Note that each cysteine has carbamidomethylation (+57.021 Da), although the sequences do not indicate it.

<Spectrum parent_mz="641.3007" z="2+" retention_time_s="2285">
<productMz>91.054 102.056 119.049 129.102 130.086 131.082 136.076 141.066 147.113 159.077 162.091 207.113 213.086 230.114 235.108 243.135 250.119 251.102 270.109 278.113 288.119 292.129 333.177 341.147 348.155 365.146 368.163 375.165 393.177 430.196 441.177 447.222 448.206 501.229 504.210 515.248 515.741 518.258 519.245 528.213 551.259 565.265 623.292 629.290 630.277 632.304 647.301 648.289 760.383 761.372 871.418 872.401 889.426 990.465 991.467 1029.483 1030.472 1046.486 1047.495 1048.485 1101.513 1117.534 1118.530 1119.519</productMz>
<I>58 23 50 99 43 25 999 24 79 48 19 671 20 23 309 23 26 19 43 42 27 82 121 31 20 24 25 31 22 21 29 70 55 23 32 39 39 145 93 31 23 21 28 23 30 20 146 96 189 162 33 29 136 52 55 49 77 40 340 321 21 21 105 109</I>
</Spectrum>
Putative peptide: YAGTELEANGEK (confidence 0.99)
Modified residues: none; Theoretical neutral mass: 1280.5885 Da; Precursor mass error: -1.3 ppm; Backbone bonds with an ion: 10 of 11; Protein: Co-chaperonin GroES (groS, D8DZI5); Position in protein: 64-75; Protein's organism: Segatella baroniae; Observed mass: 1280.587 Da; Stretches of unproven order: G10-E11
Peak labels: imm(E) = 102.056; y1-H2O = 129.102; y1-NH3 = 130.086; internal GT-CO = 131.082; imm(Y) = 136.076; internal GT-H2O = 141.066; y1 = 147.113; internal GT = 159.077; a2 = 207.113; internal AGT = 230.114; b2 = 235.108; internal EL = 243.135; internal GTE-H2O = 270.109; internal GTE = 288.119; b3 = 292.129; y3 = 333.177; b4-H2O = 375.165; b4 = 393.177; y4-NH3 = 430.196; y4 = 447.222; y5-NH3 = 501.229; b5-H2O = 504.210; y10-H2O^2 = 515.248; y10-NH3^2 = 515.741; y5 = 518.258; y11-NH3^2 = 551.259; y6-H2O = 629.290; y6-NH3 = 630.277; y6 = 647.301; y7 = 760.383; y8-H2O = 871.418; y8-NH3 = 872.401; y8 = 889.426; y9 = 990.465; y9 M+1 = 991.467; y10-H2O = 1029.483; y10-NH3 = 1030.472; y10 = 1047.495; y11-NH3 = 1101.513; y11 = 1118.530

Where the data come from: This sample is of Segatella baroniae B14 origin. Recorded for this sample: strain: B14; material: cells; medium: M2-B. The protein sample was treated with trypsin for digestion. Fragmentation: HCD; instrument: Q Exactive HF.